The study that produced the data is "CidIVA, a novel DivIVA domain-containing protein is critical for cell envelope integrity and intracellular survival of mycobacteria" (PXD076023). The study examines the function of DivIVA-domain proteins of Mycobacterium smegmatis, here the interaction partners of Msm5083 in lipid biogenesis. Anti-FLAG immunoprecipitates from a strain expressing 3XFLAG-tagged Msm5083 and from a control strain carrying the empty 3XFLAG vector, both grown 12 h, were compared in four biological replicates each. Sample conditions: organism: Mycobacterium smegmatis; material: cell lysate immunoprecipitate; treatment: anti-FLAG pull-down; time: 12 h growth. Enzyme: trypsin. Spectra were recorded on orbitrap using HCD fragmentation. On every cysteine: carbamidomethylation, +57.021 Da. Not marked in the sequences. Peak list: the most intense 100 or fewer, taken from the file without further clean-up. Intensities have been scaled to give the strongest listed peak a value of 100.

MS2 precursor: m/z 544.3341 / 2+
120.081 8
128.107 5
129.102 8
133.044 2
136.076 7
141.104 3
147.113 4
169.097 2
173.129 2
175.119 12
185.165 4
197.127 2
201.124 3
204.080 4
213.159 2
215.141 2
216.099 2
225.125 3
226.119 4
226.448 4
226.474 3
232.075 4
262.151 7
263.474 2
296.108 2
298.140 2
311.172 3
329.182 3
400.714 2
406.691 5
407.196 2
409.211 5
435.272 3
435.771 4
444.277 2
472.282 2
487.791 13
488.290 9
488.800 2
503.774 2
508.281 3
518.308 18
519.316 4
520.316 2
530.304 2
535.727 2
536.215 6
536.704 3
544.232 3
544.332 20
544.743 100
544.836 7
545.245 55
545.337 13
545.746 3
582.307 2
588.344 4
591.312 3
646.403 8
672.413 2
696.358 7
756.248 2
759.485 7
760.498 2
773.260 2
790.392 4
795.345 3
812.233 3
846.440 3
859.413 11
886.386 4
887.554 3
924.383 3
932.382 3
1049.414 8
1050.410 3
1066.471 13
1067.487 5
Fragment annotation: 544.33 [p 2+] | 518.31 [y4] | 487.79 [y8 2+] | 175.12 [y1] | 488.29 [y8 2+ M+1] | 646.40 [y5] | 120.08 [Imm-F] | 544.84 [p 2+ M+1] | 759.49 [y6] | 519.32 [y4 M+1] | 311.17 [b3-H2O] | 329.18 [b3] | 887.55 [y7] | 201.12 [b2] | 173.13 [a2] | 444.28 [y7 2+] | 520.32 [y4 M+2]
Putative peptide: ISQLKPVFR
Match probability: 0.99
Could also be: n/a
Chemical formula: C51H86N14O12
Error: -1.2 ppm
Cleavages seen: 6 of 8
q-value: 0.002